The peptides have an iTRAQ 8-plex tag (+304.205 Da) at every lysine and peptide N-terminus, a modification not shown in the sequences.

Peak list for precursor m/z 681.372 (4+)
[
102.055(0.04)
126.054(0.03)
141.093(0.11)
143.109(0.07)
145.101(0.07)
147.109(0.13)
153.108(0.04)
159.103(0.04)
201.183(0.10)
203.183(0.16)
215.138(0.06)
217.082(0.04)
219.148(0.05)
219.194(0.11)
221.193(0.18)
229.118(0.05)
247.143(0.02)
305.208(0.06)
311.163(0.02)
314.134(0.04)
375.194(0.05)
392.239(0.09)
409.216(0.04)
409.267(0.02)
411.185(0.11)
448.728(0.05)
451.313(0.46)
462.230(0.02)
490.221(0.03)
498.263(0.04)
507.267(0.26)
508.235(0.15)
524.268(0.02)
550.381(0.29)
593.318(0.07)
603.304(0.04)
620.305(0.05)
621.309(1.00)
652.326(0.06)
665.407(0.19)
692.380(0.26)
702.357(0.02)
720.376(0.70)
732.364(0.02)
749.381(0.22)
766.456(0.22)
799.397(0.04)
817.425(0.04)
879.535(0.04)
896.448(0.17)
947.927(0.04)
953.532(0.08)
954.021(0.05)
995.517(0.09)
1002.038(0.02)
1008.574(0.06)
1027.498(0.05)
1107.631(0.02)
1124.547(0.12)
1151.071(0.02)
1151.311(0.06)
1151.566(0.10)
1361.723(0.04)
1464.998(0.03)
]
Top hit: SDNVPPPTDLQFVELTDVK
Reliability: 0.99
Calculated mass: 2721.4686 Da | Explained intensity: 64% | Cleavages seen: 11 of 18 | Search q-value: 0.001 | Neutral mass: 2721.459 Da | Residues the ladder does not order: P6-V13
Peaks accounted for:
451.313 → y(1)
550.381 → y(2)
665.407 → y(3)
766.456 → y(4)
879.535 → y(5)
1008.574 → y(6)
1002.038 → y(15)(2+)
392.239 → b(1)
507.267 → b(2)
621.309 → b(3)
720.376 → b(4)
817.425 → b(5)
603.304 → b(3)-H2O
593.318 → a(3)
692.380 → a(4)
1361.723 → prec(2+)
215.138 → internal LT
217.082 → internal TD
219.148 → internal FV-CO
229.118 → internal DL
247.143 → internal FV
314.134 → internal PTD
411.185 → internal PPTD
508.235 → internal PPPTD
524.268 → internal PPTDL
652.326 → internal PPTDLQ
102.055 → immonium E
305.208 → cleaved tag

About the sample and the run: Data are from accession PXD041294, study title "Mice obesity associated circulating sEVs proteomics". The sample: organism: Mus musculus; strain: C57BL/6; material: circulating small extracellular vesicles from blood; extract: ultracentrifugation-purified small extracellular vesicles, tryptic peptides; diet: control diet and high fat diet samples mixed (iTRAQ). Enzyme used for proteolysis: trypsin. Source instrument: Q Exactive.